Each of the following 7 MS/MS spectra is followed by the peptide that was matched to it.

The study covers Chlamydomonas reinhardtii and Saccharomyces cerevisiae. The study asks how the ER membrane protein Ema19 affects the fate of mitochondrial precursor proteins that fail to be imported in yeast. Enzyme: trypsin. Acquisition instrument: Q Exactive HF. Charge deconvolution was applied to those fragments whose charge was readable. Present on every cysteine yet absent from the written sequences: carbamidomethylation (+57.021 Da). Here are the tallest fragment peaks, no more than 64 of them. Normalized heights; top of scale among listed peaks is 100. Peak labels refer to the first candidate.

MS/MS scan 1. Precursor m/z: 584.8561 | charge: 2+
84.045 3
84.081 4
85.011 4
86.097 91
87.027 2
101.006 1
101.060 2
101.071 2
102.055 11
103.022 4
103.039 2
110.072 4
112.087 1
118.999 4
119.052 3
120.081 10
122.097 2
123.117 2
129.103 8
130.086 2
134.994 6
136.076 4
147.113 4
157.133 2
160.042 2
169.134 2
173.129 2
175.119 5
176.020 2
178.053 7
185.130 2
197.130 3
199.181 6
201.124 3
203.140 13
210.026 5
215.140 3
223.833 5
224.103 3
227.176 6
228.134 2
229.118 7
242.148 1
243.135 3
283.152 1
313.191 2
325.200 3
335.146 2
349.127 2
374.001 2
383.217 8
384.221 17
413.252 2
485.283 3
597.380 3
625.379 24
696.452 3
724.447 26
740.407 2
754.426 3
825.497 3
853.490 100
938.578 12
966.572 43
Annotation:
y2 +IA 203.140
b7 625.379
b7++ 313.191
b8 +V 724.447
b9 +E 853.490
b10 +L 966.572
y2-H2O 185.130
a7 597.380
a8 696.452
a9 825.497
a10 938.578
internal-LI-CO 199.181
internal-VE-CO 201.124
internal-EL-CO 215.140
internal-LI 227.176
internal-VE 229.118
internal-EL 243.135
imm. E-H2O 84.045
imm. L/I 86.097
imm. E 102.055
imm. R-NH3 112.087
Match: IRAAGGVVELIA
How sure: 90%
Matched intensity: 70%
Cleavages seen: 4 of 11
From protein: Large ribosomal subunit protein uL15 (RPL28, P02406)
Taxon: Saccharomyces cerevisiae

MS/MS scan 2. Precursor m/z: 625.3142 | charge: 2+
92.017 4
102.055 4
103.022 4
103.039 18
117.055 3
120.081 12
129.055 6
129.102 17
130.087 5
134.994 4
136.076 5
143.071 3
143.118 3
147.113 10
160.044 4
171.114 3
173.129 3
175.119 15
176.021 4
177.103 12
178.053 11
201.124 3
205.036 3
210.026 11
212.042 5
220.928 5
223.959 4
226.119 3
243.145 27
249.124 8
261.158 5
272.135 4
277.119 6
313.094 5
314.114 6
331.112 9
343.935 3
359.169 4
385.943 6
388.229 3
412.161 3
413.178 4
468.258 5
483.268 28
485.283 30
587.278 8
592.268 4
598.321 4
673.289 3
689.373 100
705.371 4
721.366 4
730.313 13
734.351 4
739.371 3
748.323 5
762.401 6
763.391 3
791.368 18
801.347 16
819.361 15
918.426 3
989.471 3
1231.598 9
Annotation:
y1 +K 147.113
y2 +N 261.158
b3 +RSD 359.169
b5 +VE 587.278
b6 +F 734.351
b7 +G 791.368
b9 +PT 989.471
y1-H2O 129.102
y1-NH3 130.087
y2-H2O 243.145
imm. E 102.055
imm. F 120.081
Match: RSDVEFGPTNK
How sure: 90%
Matched intensity: 21%
Cleavages seen: 6 of 10
From protein: Nucleolar complex protein 2 (NOC2, P39744)
Taxon: Saccharomyces cerevisiae

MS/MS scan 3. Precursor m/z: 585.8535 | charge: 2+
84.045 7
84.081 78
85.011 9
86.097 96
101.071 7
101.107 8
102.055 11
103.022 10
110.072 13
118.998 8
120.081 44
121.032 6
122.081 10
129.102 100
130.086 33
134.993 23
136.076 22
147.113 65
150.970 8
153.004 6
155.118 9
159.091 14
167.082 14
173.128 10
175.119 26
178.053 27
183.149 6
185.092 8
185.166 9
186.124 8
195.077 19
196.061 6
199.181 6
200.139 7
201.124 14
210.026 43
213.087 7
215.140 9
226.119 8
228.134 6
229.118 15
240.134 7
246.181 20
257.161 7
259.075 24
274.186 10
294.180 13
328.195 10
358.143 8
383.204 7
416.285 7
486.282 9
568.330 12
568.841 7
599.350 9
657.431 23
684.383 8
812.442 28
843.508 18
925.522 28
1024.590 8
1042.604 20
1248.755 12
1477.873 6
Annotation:
y1 +K 147.113
y2 +V 246.181
y4 +GL 416.285
y7 +GIA 657.431
y8 +W 843.508
y11 +GAA 1042.604
b2 +KG 186.124
b3 +A 257.161
b4 +A 328.195
b7 +WGI 684.383
b9 +AG 812.442
b10 +L 925.522
b11 +V 1024.590
y1-H2O 129.102
y1-NH3 130.086
b3-NH3 240.134
a1 101.107
imm. K-NH3 84.081
imm. L/I 86.097
imm. W 159.091
Match: KGAAWGIAGLVK
How sure: 99%
Matched intensity: 51%
Cleavages seen: 10 of 11
From protein: eIF-2-alpha kinase activator GCN1 (GCN1, P33892)
Taxon: Saccharomyces cerevisiae

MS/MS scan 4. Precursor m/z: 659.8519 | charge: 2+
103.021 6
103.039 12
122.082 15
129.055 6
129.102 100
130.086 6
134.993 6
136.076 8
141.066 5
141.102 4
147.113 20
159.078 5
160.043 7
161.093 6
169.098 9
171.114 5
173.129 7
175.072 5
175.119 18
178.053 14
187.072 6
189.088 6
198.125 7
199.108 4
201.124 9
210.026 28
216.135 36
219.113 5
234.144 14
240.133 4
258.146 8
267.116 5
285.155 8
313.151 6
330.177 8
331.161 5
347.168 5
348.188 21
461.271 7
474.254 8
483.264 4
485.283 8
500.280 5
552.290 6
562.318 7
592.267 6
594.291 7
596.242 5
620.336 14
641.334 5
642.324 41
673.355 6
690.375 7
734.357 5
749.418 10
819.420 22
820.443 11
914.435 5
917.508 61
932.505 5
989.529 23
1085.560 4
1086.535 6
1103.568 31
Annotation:
y1 +K 147.113
y2 +S 234.144
y3 +N 348.188
y4 +I 461.271
y5 +T 562.318
y6 +Q 690.375
y7 +E 819.420
y8 +I 932.505
y9 +G 989.529
y10 +N 1103.568
y10++ 552.290
b2 +SK 216.135
b3 +N 330.177
b5 +GI 500.280
b10 1085.560
y1-H2O 129.102
y1-NH3 130.086
y3-NH3 331.161
y6-NH3 673.355
y10-NH3 1086.535
b2-H2O 198.125
b2-NH3 199.108
b3-NH3 313.151
internal-NGI 285.155
Match: SKNGIEQTINSK
How sure: 99%
Matched intensity: 48%
Cleavages seen: 10 of 11
From protein: Valine--tRNA ligase, mitochondrial (VAS1, P07806)
Taxon: Saccharomyces cerevisiae

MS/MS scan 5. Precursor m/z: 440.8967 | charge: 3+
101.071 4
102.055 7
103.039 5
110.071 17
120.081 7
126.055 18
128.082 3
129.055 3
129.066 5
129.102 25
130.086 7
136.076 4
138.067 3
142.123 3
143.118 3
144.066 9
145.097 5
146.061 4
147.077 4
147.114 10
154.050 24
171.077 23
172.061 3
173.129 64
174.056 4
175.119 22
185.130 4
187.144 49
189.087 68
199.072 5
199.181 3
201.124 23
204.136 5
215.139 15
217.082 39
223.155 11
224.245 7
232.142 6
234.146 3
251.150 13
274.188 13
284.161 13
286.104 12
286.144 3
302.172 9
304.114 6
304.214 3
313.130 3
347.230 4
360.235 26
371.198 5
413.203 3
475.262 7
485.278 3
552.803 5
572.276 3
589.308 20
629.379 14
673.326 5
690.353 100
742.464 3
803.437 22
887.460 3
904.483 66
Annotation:
y1 +R 175.119
y2 +G 232.142
y3 +K 360.235
y4 +D 475.262
y5 +N 589.308
y6 +T 690.353
y7 +I 803.437
y8 +T 904.483
y10++ +SI 552.803
b2 +SE 217.082
b3 +S 304.114
y5-NH3 572.276
y6-NH3 673.326
y8-NH3 887.460
b2-H2O 199.072
b3-H2O 286.104
a2 189.087
internal-SI-CO 173.129
internal-IT-CO 187.144
internal-SI 201.124
internal-IT 215.139
internal-SIT-H2O 284.161
internal-SIT 302.172
imm. E 102.055
Match: SESITITNDKGR
How sure: 99%
Matched intensity: 67%
Cleavages seen: 10 of 11
From protein: Endoplasmic reticulum chaperone BiP (KAR2, P16474)
Taxon: Saccharomyces cerevisiae

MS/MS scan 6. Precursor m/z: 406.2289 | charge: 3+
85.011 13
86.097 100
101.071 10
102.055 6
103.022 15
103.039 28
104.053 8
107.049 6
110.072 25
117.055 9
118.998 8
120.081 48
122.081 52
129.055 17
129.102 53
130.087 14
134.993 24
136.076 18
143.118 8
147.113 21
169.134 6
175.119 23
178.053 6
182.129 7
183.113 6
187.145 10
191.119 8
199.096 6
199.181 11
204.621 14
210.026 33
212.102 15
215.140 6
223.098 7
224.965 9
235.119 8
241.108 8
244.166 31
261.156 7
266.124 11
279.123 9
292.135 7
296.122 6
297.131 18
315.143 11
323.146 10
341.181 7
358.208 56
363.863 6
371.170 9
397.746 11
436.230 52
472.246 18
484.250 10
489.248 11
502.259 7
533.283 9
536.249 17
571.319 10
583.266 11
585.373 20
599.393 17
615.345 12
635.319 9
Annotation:
y1 +K 147.113
y2 +N 261.156
y3 +P 358.208
y4 +M 489.248
b5 502.259
b6 +L 615.345
y1-H2O 129.102
y1-NH3 130.087
y3-NH3 341.181
b5-H2O 484.250
imm. L/I 86.097
imm. Q 101.071
imm. M 104.053
Match: KGQSTLLMPNK
How sure: 99%
Matched intensity: 30%
Cleavages seen: 6 of 10
From protein: Eukaryotic peptide chain release factor GTP-binding subunit (SUP35, P05453)
Taxon: Saccharomyces cerevisiae

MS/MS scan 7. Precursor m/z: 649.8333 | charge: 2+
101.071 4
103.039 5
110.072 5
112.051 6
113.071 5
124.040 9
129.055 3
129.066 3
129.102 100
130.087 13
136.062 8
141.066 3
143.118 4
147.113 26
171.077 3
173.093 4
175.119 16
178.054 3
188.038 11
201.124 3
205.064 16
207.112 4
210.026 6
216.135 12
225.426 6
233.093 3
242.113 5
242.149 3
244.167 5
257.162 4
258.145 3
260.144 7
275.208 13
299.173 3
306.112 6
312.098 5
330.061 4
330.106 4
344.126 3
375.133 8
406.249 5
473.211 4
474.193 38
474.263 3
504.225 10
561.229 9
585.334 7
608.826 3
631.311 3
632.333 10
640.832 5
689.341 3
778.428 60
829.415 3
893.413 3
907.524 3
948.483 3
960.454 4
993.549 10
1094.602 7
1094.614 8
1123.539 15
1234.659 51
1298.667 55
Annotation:
y1 +K 147.113
y2 +K 275.208
y3 +M 406.249
y7 778.428
y9 +SK 993.549
y10 +T 1094.602
b2 +GM(ox) 205.064
b3 +T 306.112
b9 893.413
y1-H2O 129.102
y1-NH3 130.087
b2-CH4SO 141.066
b3-CH4SO 242.113
b4-H2O 375.133
b9-CH4SO 829.415
b10-NH3++ 504.225
parent-H2O++ 640.832
parent 1298.667
Match: GM(ox)TSKPAGFMKK
How sure: 99%
Matched intensity: 52%
Cleavages seen: 6 of 11
From protein: Small ribosomal subunit protein uS19 (RPS15, Q01855)
Taxon: Saccharomyces cerevisiae